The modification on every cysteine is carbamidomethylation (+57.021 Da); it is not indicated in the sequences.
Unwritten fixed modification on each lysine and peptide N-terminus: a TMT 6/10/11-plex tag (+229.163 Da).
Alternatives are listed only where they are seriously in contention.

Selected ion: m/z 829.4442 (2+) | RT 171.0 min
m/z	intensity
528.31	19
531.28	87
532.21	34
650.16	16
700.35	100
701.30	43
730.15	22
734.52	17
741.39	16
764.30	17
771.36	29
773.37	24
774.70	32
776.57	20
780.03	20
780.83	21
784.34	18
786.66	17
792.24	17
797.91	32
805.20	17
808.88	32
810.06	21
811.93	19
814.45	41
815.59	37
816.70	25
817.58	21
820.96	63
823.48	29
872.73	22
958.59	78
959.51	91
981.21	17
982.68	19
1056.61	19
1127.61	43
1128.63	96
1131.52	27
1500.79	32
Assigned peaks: y4 (531.28), y9 (958.59), b3 (528.31), b5 (700.35), b6 (771.36), b10 (1127.61), y6-H2O (741.39), y4 M+1 (532.21), b5 M+1 (701.30)
Likeliest peptide: GQLGDAGALDAVWR
Estimated probability: 90%
Runners-up: none
Modifications: only the fixed ones; Molecular formula: C70[13C]4H117N20[15N]O22; Monoisotopic mass: 1656.8787 Da; Precursor error: -2.9 ppm; Intensity explained: 33%; Protein match: Tyrosine-protein phosphatase non-receptor type 23 (Ptpn23, O88902); Residues: 1046-1059; Protein's organism: Rattus norvegicus

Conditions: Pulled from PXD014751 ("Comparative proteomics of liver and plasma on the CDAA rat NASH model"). Source organism: Rattus norvegicus. The sample: strain: Han Wistar (RjHan:WI); time: 12 weeks on diet; diet: CDAA and CSAA animals mixed in one TMT plex. Enzyme used for proteolysis: trypsin. Acquisition details: instrument Orbitrap Fusion Lumos, fragmentation CID. Fragment tolerance: 0.5 m/z.